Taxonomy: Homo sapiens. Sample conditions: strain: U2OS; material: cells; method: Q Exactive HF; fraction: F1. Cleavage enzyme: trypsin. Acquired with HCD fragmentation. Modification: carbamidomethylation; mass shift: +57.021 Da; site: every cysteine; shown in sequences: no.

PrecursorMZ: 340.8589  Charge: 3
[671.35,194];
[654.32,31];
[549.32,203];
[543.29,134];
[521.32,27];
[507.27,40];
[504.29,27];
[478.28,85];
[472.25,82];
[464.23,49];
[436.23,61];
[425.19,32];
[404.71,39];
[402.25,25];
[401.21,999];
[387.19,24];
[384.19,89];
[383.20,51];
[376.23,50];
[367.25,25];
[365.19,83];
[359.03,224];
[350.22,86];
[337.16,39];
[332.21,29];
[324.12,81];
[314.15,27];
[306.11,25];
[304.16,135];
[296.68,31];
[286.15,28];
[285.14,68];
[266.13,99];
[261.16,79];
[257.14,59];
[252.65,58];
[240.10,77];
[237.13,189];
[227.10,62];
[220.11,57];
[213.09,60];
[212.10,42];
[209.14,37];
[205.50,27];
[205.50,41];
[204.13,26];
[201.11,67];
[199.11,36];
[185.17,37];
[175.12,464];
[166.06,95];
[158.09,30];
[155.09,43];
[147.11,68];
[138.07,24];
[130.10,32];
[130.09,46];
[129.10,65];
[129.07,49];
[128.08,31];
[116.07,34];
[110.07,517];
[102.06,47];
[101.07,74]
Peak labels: 175.12 -> y1, 304.16 -> y2, 401.21 -> y3, 201.11 -> y3++, 472.25 -> y4, 543.29 -> y5, 671.35 -> y6, 404.71 -> y7++, 350.22 -> b3, 478.28 -> b4, 549.32 -> b5, 158.09 -> y1-NH3, 286.15 -> y2-H2O, 383.20 -> y3-H2O, 384.19 -> y3-NH3, 654.32 -> y6-NH3, 332.21 -> b3-H2O, 185.17 -> a2, 521.32 -> a5, 199.11 -> internal PE-CO, 209.14 -> internal VH-CO, 227.10 -> internal PE, 237.13 -> internal VH, 266.13 -> internal HQ, 337.16 -> internal HQA, 365.19 -> internal VHQ, 436.23 -> internal VHQA, 101.07 -> Imm-Q, 102.06 -> Imm-E, 110.07 -> Imm-H
Putative IDs:
  LVHQAAPER (prob. 0.99)
Theoretical neutral mass: 1019.5512 Da
Intensity explained: 70%
Protein: Zinc finger protein 865 (ZNF865, P0CJ78)
Species: Homo sapiens
Neutral mass: 1019.555 Da